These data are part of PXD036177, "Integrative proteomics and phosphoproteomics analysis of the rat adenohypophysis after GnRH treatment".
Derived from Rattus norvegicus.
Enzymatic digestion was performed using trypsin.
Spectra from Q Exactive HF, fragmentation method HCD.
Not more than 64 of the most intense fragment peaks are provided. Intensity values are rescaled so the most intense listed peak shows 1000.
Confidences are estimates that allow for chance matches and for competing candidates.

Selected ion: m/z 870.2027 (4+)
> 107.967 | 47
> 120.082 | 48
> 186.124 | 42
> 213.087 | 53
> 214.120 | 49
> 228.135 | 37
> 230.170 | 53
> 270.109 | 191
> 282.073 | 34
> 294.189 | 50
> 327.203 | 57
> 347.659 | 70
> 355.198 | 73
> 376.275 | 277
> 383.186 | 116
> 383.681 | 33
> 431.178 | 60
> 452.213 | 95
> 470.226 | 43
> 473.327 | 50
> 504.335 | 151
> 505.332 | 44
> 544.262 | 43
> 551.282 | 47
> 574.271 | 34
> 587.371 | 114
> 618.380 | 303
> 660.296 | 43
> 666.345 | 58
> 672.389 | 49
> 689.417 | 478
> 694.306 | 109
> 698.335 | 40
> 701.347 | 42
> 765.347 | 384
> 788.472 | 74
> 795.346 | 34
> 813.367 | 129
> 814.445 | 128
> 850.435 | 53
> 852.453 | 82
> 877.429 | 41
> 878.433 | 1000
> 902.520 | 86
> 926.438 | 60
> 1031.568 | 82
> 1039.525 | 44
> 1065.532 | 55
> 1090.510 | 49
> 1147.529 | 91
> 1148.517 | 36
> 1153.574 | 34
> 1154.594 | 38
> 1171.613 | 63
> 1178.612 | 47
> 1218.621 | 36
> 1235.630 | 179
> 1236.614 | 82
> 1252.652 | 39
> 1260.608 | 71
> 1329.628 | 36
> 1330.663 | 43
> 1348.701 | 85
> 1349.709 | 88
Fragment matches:
ion	m/z
y_1 +K[TMT6plex]	376.275
y_2 +Q	504.335
y_3 +N	618.380
y_4 +A	689.417
y_5 +V	788.472
y_6 +N	902.520
y_7 +E	1031.568
y_8 +M[Oxidation]	1178.612
y_9 +G	1235.630
y_10 +L	1348.701
b_4	694.306
b_5 +A	765.347
b_6 +L	878.433
b_8 +PD	1090.510
b_9 +G	1147.529
b_10 +L	1260.608
y_4-NH3	672.389
y_9-NH3	1218.621
y_10-NH3(2+)	666.345
b_5-CH4SO	701.347
b_11-H2O	1329.628
a_6	850.435
internal-NV-CO	186.124
internal-PD	213.087
internal-NV	214.120
internal-LN	228.135
internal-PDG	270.109
internal-LNV	327.203
internal-SVED	431.178
internal-PDGLS	470.226
intact tag	230.170
y_10 M+1	1349.709
Peptide call: [TMT6plex]-GM[Oxidation]MEALPDGLSVEDILNVLGM[Oxidation]ENVANQK[TMT6plex] (low, 50%); else [TMT6plex]-GMM[Oxidation]EALPDGLSVEDILNVLGM[Oxidation]ENVANQK[TMT6plex] (low, 45%)
The fragments leave the site open.